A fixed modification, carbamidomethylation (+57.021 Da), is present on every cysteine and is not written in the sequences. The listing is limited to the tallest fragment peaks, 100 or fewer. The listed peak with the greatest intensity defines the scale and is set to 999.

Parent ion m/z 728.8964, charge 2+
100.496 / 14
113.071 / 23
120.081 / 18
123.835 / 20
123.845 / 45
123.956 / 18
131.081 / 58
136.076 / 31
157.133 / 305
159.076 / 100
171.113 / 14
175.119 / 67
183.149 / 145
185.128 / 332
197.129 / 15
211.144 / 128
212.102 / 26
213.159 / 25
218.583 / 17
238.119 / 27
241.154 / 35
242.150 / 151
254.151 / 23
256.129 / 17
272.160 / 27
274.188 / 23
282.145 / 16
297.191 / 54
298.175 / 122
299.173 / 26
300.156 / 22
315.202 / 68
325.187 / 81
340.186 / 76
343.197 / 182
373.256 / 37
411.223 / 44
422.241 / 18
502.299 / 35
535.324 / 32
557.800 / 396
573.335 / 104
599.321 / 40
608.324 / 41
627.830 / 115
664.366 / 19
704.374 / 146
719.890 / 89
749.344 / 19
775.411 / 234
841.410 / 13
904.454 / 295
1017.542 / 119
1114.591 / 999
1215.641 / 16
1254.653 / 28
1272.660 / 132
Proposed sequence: unidentified

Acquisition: Digestion enzyme: trypsin. Tandem mass spectra were obtained on Q Exactive by means of HCD fragmentation.